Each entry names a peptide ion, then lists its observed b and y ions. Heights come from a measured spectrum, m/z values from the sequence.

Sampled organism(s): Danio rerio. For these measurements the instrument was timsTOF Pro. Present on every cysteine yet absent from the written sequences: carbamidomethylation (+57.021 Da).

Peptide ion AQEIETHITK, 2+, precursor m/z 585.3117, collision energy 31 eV
498.303 53 y4
571.272 14 b5
599.351 100 y5
728.394 44 y6
841.478 79 y7
970.520 95 y8

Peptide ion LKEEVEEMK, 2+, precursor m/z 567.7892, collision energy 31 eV
242.186 88 b2
278.153 81 y2
371.229 33 b3
407.196 72 y3
500.271 27 b4
536.238 15 y4
599.340 13 b5
635.307 16 y5
728.383 66 b6
764.349 84 y6
857.425 48 b7
893.392 100 y7
988.466 36 b8
1021.487 15 y8

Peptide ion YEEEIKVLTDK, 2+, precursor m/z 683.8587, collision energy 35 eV
262.140 42 y2
293.113 21 b2
363.187 9 y3
422.156 20 b3
476.271 58 y4
551.198 32 b4
575.340 12 y5
664.282 23 b5
703.435 100 y6
792.377 25 b6
816.519 43 y7
891.446 10 b7
945.562 18 y8
1004.530 45 b8
1074.604 61 y9

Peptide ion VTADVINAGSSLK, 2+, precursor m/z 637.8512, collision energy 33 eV
347.229 63 y3
387.187 100 b4
434.261 25 y4
486.256 13 b5
491.282 22 y5
562.320 23 y6
599.340 22 b6
676.362 65 y7
713.383 15 b7
784.420 11 b8
789.446 80 y8
888.515 17 y9
1003.542 11 y10
1074.579 23 y11
1175.627 11 y12

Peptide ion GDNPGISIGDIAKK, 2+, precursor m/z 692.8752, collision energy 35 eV
275.208 19 y2
287.099 100 b3
346.245 58 y3
384.151 48 b4
441.173 65 b5
554.257 79 b6
574.356 35 y5
631.377 44 y6
744.461 30 y7
754.373 62 b8
831.493 64 y8
944.578 36 y9
1001.599 52 y10
1098.652 12 y11
1110.543 31 b12

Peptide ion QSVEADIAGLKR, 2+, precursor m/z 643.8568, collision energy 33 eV
216.098 22 b2
303.214 38 y2
315.166 64 b3
444.209 10 b4
473.319 100 y4
515.246 27 b5
544.357 27 y5
630.273 26 b6
657.441 64 y6
743.357 11 b7
772.468 92 y7
814.394 62 b8
843.505 71 y8
871.416 29 b9
972.547 12 y9
1071.616 14 y10
1158.648 24 y11

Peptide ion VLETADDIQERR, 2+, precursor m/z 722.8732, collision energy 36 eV
213.160 22 b2
331.220 100 y2
342.202 20 b3
443.250 33 b4
460.263 36 y3
514.287 39 b5
588.321 46 y4
629.314 52 b6
701.405 65 y5
744.341 43 b7
816.432 33 y6
931.459 38 y7
985.484 17 b9
1002.496 9 y8
1103.544 8 y9
1114.526 24 b10
1232.587 23 y10
1270.627 8 b11

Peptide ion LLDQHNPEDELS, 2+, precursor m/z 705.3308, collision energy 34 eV
219.134 40 y2
342.202 62 b3
348.177 18 y3
470.261 9 b4
592.246 21 y5
607.320 35 b5
689.299 21 y6
721.363 100 b6
803.342 20 y7
818.416 11 b7
947.458 34 b8
1062.485 26 b9
1068.459 8 y9
1183.486 23 y10
1191.528 32 b10

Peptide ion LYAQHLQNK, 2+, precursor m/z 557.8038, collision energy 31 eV
261.156 49 y2
277.155 17 b2
348.192 9 b3
389.214 30 y3
476.250 19 b4
502.298 85 y4
613.309 31 b5
639.357 36 y5
726.393 22 b6
767.416 39 y6
838.453 100 y7
854.452 23 b7
1001.516 25 y8